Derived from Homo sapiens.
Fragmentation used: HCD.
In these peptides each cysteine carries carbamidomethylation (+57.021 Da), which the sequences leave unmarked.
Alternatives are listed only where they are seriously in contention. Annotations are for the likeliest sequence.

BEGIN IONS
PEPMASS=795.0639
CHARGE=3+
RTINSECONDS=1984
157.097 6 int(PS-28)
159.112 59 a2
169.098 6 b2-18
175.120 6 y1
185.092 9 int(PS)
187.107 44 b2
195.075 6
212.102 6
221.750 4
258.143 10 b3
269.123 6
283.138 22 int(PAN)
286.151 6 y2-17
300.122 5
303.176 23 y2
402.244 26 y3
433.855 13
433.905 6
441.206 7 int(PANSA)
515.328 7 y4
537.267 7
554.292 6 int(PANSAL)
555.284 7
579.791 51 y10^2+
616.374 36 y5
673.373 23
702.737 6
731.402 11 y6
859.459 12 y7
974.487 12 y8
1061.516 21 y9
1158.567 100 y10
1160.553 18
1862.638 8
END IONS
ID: SVAPANSALGQTQPSDQDTLVQR
Match confidence: firm
Error: -3.2 ppm; Intensity explained: 80%; Backbone bonds with an ion: 12 of 22; Protein: PDZ and LIM domain protein 5 (PDLIM5, Q96HC4); Location: 385-407